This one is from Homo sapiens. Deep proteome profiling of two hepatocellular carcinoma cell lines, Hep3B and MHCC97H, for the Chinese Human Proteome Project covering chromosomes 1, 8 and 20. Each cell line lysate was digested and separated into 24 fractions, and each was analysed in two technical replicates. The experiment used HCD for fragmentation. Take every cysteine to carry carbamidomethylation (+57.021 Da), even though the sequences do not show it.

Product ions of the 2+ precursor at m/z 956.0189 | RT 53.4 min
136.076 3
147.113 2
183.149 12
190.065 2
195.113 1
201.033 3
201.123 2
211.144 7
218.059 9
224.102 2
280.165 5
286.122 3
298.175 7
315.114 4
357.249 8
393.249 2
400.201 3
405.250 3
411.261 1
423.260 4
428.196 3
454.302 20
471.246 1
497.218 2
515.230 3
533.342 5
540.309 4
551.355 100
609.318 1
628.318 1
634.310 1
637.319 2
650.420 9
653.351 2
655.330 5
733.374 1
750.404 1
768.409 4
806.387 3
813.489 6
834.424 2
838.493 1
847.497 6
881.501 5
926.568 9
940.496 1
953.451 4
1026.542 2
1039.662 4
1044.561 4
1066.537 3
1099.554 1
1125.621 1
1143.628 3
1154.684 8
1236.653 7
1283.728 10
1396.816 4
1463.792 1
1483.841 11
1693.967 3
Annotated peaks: y5 at 551.36, y4 at 454.30, internal-PL-CO at 183.15, y13 at 1483.84, y11 at 1283.73, y8 at 926.57, y6 at 650.42, b2 at 218.06, y10 at 1154.68, y3 at 357.25, internal-PL at 211.14, internal-PLS at 298.18, y7 at 813.49, y15++ at 847.50, internal-PLSLED at 655.33, internal-PLS-H2O at 280.17, y12 at 1396.82, y9 at 1039.66, b3 at 315.11, b4 at 428.20, immonium Y at 136.08, y15 at 1693.97, a4 at 400.20, b5 at 515.23, internal-PPPL at 405.25, y1 at 147.11, internal-LS at 201.12, a2 at 190.07, b5-H2O at 497.22, y15-H2O++ at 838.49, internal-PP at 195.11, b6 at 628.32, internal-PLSL at 411.26, internal-LEDL at 471.25
Top hit: GCPLSLEDLLYVPPPLK (99%)
Mods: only the fixed ones
Mass error: +0.5 ppm
Explained intensity: 79%
Bond coverage: 14 of 16
Protein match: Calmodulin-regulated spectrin-associated protein 3 (CAMSAP3, Q9P1Y5)
Precursor neutral mass: 1910.023 Da